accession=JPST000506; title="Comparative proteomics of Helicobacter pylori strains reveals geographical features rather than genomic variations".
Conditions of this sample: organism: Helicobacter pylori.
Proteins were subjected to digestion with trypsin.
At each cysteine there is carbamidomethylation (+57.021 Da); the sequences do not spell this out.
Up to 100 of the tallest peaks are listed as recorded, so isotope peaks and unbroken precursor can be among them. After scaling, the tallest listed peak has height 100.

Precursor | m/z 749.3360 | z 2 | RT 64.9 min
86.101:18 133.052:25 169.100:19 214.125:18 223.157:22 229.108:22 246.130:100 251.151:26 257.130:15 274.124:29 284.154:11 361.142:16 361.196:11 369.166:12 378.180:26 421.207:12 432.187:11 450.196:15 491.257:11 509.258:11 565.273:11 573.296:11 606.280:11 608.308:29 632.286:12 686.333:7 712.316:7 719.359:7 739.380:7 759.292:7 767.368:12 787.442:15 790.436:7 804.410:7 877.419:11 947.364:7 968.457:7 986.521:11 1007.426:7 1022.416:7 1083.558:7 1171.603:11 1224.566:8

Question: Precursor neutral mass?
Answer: 1496.657 Da. Working: subtract the proton mass 1.00728 from the m/z, then multiply by 2.

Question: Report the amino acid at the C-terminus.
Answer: Lysine, written K.

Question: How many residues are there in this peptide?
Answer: It has 13 residues.

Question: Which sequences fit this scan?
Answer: CLSEMSAIDLCAK
ID confidence: very strong

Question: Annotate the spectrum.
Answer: 378.18 [y3], 491.26 [y4], 606.28 [y5], 719.36 [y6], 790.44 [y7], 877.42 [y8], 1224.57 [y11], 274.12 [b2], 361.14 [b3], 1007.43 [b9], 246.13 [a2]

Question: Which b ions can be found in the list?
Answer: b2, b3 and b9.

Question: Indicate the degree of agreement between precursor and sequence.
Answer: The m/z calculates to 749.3409, so the error is -6.6 ppm.